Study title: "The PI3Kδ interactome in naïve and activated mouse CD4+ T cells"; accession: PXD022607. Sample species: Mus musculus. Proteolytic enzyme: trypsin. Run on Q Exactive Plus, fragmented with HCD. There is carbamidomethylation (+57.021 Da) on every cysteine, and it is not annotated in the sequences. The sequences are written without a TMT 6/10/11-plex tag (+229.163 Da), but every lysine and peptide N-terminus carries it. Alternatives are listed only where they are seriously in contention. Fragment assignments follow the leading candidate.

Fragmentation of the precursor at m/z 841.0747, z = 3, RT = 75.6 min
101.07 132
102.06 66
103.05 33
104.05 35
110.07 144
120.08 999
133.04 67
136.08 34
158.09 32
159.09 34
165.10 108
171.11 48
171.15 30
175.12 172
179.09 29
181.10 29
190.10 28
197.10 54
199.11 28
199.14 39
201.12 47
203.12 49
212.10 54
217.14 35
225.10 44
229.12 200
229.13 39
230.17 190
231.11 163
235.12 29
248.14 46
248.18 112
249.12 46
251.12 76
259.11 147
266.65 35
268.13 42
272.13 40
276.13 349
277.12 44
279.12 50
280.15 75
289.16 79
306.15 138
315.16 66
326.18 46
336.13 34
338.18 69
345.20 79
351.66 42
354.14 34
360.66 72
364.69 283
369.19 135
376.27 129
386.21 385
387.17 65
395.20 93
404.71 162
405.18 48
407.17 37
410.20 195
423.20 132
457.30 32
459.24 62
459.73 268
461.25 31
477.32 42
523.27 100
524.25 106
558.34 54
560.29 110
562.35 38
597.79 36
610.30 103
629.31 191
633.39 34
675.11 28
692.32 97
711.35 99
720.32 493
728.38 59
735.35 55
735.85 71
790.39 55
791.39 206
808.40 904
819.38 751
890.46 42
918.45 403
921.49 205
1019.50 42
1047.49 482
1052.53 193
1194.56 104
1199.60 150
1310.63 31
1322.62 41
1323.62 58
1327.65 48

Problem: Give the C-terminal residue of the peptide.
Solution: Residue: arginine (R).

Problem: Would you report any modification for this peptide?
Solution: Nope.

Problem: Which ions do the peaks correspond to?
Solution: 175.12 [y1+ +R] | 289.16 [y2+ +N] | 386.21 [y3+ +P] | 523.27 [y4+ +H] | 610.30 [y5+ +S] | 711.35 [y6+ +T] | 808.40 [y7+ +P] | 404.71 [y7++] | 921.49 [y8+ +L] | 461.25 [y8++] | 1052.53 [y9+ +M] | 1199.60 [y10+ +F] | 1327.65 [y11+ +Q] | 345.20 [b1+ +D] | 459.24 [b2+ +N] | 560.29 [b3+ +T] | 720.32 [b4+ +C] | 819.38 [b5+ +V] | 918.45 [b6+ +V] | 1047.49 [b7+ +E] | 1194.56 [b8+ +F] | 1322.62 [b9+ +Q] | 158.09 [y1-NH3+] | 272.13 [y2-NH3+] | 369.19 [y3-NH3+] | 790.39 [y7-H2O+] | 1310.63 [y11-NH3+] | 692.32 [a4+] | 791.39 [a5+] | 890.46 [a6+] | 1019.50 [a7+] | 171.11 [internal PT-CO] | 171.15 [internal VV-CO] | 181.10 [internal PT-H2O] | 197.10 [internal SH-CO] | 199.11 [internal PT] | 199.14 [internal VV] | 201.12 [internal VE-CO] | 212.10 [internal PN] | 225.10 [internal SH] | 229.12 [internal VE] | 235.12 [internal HP] | 248.14 [internal FQ-CO] | 249.12 [internal EF-CO] | 251.12 [internal FM-CO] | 259.11 [internal EF-H2O] | 276.13 [internal FQ] | 277.12 [internal EF] | 279.12 [internal FM] | 407.17 [internal QFM] | 423.20 [internal FQF] | 101.07 [immonium Q] | 102.06 [immonium E] | 104.05 [immonium M] | 110.07 [immonium H] | 120.08 [immonium F] | 133.04 [immonium C(cam)] | 230.17 [tag ion] | 1323.62 [b9+ M+1]

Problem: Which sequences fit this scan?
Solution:
  DNTCVVEFQFMLPTSHPNR	0.99

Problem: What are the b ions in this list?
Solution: b1, b2, b3, b4, b5, b6, b7, b8 and b9.

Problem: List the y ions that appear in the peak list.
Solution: y1, y2, y3, y4, y5, y6, y7, y8, y9, y10 and y11.